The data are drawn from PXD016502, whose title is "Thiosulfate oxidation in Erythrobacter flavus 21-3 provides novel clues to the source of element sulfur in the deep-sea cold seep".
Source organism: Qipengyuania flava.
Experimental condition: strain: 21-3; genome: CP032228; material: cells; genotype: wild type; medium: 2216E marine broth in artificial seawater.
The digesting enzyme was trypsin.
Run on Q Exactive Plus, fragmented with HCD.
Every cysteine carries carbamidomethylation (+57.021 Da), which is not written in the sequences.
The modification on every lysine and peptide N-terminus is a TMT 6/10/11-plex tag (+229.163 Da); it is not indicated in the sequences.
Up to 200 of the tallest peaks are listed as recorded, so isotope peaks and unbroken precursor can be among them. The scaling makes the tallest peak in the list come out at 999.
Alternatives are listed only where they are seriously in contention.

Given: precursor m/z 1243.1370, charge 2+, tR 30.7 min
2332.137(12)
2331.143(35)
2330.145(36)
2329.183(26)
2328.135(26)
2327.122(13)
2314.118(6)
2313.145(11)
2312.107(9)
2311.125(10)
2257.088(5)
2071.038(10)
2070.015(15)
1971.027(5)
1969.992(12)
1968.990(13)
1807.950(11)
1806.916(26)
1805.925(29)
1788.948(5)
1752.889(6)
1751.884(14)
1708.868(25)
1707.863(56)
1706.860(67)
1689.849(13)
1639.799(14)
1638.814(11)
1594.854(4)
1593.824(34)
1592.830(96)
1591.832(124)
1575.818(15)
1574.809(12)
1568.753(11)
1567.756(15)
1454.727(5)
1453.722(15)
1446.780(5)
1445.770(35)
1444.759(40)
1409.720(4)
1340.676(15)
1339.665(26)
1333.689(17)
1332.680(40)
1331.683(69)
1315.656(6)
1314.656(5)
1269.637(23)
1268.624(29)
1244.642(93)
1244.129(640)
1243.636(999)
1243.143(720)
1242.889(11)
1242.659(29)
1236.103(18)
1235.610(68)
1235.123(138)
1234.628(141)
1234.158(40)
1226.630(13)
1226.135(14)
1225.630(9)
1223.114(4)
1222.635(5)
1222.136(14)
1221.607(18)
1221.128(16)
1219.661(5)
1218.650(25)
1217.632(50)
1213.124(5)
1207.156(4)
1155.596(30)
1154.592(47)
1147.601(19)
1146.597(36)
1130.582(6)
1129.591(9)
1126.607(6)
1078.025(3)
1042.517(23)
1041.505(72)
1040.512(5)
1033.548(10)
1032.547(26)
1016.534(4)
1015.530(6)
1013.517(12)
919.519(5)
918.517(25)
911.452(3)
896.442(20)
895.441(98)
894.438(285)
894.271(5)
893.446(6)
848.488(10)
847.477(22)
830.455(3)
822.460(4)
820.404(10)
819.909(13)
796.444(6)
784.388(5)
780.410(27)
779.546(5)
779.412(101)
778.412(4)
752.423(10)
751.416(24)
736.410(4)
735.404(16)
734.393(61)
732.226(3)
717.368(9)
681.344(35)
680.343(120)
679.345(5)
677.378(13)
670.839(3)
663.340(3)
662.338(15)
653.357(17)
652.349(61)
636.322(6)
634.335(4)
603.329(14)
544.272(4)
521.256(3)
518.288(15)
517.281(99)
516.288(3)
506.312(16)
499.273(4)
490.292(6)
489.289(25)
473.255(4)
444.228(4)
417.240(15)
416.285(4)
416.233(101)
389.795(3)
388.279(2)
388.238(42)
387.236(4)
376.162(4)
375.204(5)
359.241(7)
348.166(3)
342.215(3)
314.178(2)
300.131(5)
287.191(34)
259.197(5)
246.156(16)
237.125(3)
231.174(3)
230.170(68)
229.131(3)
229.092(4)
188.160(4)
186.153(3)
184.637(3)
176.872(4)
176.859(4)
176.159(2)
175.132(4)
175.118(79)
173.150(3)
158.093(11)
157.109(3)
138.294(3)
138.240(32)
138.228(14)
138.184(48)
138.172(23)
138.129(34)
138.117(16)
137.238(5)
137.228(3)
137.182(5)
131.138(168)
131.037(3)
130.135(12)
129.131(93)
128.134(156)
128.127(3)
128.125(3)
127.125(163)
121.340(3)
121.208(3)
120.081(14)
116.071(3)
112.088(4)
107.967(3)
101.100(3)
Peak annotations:
175.118,y1+
246.156,y2+
359.241,y3+
506.312,y4+
677.378,y6+
734.393,y7+
847.477,y8+
918.517,y9+
1032.547,y10+
1146.597,y11+
1217.632,y12+
1331.683,y13+
1444.759,y14+
1591.832,y15+
1706.860,y16+
1805.925,y17+
1968.990,y18+
2070.015,y19+
287.191,b1+
416.233,b2+
517.281,b3+
680.343,b4+
779.412,b5+
894.438,b6+
1041.505,b7+
1154.592,b8+
1268.624,b9+
1339.665,b10+
1453.722,b11+
1567.756,b12+
1751.884,b14+
2311.125,b20+
157.109,y1-H2O+
158.093,y1-NH3+
229.131,y2-NH3+
342.215,y3-NH3+
603.329,y5-NH3+
717.368,y7-NH3+
830.455,y8-NH3+
1015.530,y10-NH3+
1314.656,y13-NH3+
1574.809,y15-NH3+
1689.849,y16-NH3+
499.273,b3-H2O+
662.338,b4-H2O+
259.197,a1+
388.238,a2+
489.289,a3+
652.349,a4+
751.416,a5+
1013.517,a7+
1234.628,prec-NH3++
229.092,internal-NN
300.131,internal-NAN
375.204,internal-FLN
376.162,internal-GGNF
112.088,Imm-R-NH3
120.081,Imm-F
230.170,tag ion
127.125,reporter
128.125,reporter
128.127,reporter
128.134,reporter
129.131,reporter
130.135,reporter
131.138,reporter
231.174,tag ion M+1
417.240,b2+ M+1
490.292,a3+ M+1
518.288,b3+ M+1
653.357,a4+ M+1
663.340,b4-H2O+ M+1
681.344,b4+ M+1
752.423,a5+ M+1
780.410,b5+ M+1
895.441,b6+ M+1
896.442,b6+ M+2
919.519,y9+ M+1
1016.534,y10-NH3+ M+1
1033.548,y10+ M+1
1042.517,b7+ M+1
1147.601,y11+ M+1
1155.596,b8+ M+1
1235.123,prec-NH3++ M+1
1269.637,b9+ M+1
1315.656,y13-NH3+ M+1
1332.680,y13+ M+1
1333.689,y13+ M+2
1340.676,b10+ M+1
1445.770,y14+ M+1
1446.780,y14+ M+2
1454.727,b11+ M+1
1568.753,b12+ M+1
1575.818,y15-NH3+ M+1
1592.830,y15+ M+1
1593.824,y15+ M+2
1707.863,y16+ M+1
1708.868,y16+ M+2
1752.889,b14+ M+1
1806.916,y17+ M+1
1969.992,y18+ M+1
Peptide matches:
- GETYVDFLNANNALGGNFLAR	0.99
PTMs: only the fixed ones
Elemental formula: C108[13C]4H170N29[15N]O34
Theoretical neutral mass: 2484.2600 Da
Matched intensity: 52%
Cleavages seen: 19 of 20
Neutral mass: 2484.259 Da